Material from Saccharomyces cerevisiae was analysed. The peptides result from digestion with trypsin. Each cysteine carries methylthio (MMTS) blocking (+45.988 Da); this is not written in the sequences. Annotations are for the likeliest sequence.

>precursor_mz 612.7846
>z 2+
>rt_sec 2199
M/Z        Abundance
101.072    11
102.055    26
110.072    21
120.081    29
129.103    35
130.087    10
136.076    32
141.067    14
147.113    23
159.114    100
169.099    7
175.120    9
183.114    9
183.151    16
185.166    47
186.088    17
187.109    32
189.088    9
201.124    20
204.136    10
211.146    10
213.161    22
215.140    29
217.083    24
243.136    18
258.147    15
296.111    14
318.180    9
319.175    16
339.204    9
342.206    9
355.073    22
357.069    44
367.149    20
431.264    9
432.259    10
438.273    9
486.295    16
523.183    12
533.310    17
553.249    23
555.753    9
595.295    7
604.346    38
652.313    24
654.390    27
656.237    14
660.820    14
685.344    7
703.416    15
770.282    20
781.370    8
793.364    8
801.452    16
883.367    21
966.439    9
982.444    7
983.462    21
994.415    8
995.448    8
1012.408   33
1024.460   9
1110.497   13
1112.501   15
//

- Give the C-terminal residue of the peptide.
  Lysine, i.e. K.

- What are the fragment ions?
  y1 147.113, y6 656.237, y7 770.282, y8 883.367, y9 1012.408, b2 213.161, b3 342.206, y1-H2O 129.103, y1-NH3 130.087, a2 185.166, immonium E 102.055

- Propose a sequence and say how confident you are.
  VLELNSGECSK (confidence 0.99)